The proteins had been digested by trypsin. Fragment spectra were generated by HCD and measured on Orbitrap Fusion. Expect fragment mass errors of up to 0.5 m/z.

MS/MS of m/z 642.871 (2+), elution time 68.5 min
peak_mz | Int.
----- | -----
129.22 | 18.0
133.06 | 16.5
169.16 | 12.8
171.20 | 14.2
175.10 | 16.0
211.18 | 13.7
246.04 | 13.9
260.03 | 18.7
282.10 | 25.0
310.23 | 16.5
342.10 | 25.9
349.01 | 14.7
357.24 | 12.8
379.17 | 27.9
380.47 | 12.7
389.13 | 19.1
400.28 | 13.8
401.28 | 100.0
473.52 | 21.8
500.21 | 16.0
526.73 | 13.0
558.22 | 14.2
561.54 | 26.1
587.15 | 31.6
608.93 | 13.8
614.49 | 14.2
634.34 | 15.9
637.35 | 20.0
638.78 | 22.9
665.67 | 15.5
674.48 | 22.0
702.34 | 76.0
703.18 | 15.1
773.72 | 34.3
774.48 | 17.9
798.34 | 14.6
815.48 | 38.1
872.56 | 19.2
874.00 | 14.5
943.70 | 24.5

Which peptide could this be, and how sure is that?
MPLAVVLPSTTR - confident

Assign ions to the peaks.
y1+ at 175.10, b2-H2O+ at 211.18, b3+ at 342.10, y5+ at 561.54, y6+ at 674.48, y7+ at 773.72, y8+ at 872.56, y9+ at 943.70